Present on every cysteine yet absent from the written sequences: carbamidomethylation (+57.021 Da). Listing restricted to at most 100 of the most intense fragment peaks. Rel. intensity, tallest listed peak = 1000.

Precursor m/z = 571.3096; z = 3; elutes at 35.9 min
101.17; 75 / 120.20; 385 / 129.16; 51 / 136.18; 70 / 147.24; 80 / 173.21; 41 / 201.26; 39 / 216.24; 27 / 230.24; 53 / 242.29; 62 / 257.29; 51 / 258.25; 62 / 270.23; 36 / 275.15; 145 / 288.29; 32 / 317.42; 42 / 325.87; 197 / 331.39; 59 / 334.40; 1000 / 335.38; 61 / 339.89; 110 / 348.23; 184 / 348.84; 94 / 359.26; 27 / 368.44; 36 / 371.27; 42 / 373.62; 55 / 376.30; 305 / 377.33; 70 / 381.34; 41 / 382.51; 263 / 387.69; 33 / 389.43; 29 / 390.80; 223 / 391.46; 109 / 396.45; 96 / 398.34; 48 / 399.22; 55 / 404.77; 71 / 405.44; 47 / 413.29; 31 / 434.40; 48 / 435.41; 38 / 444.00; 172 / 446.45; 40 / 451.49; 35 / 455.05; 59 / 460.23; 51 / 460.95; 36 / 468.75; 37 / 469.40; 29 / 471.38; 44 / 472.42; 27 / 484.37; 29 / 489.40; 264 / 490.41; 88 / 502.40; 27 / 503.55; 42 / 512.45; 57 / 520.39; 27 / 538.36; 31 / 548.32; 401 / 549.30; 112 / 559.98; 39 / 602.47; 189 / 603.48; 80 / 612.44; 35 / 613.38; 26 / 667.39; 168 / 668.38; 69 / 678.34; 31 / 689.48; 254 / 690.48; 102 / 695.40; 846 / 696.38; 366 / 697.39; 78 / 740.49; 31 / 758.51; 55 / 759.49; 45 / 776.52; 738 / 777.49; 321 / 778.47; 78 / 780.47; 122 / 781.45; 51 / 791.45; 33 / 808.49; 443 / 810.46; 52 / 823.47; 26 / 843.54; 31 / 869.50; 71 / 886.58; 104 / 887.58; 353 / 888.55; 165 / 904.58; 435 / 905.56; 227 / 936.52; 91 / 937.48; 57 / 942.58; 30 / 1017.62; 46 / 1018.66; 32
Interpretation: YRNNFLQSSLLTQK (prob. 0.60)
Measured neutral mass: 1710.907 Da
Fragment assignments:
mz,ion
460.23,b7-NH3++
468.75,b7++

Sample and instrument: Sample details: run type: standard. Dissociation method: HCD. Source: synthetic peptides.